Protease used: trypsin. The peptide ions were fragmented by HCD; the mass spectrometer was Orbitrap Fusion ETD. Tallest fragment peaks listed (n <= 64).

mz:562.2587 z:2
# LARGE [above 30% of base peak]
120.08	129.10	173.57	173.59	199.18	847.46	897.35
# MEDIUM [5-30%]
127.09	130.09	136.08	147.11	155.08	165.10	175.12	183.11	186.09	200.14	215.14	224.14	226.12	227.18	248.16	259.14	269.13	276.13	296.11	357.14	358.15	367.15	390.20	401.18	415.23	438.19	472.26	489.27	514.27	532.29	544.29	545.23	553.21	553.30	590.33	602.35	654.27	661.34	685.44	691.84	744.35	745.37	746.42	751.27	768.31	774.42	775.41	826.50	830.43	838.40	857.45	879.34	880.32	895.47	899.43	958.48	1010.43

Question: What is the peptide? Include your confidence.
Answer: LIENTDAAC(mmts)K
Match probability: 99%

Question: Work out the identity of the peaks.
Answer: y1 = 147.11; y2 = 296.11; y3 = 367.15; y4 = 438.19; y5 = 553.21; y6 = 654.27; y7 = 768.31; y8 = 897.35; y9 = 1010.43; b2 = 227.18; y1-H2O = 129.10; y1-NH3 = 130.09; y7-NH3 = 751.27; y8-H2O = 879.34; y8-NH3 = 880.32; b5-H2O = 553.30; a2 = 199.18

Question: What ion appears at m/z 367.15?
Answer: m/z 367.15 represents y3, namely the last 3 residues (ACK), charge 1+.

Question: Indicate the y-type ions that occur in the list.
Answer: y1, y2, y3, y4, y5, y6, y7, y8 and y9.

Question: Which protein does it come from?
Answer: Glutathione S-transferase kappa 1 (Gstk1, Q9DCM2), residues 168 to 177.

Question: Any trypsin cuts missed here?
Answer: None.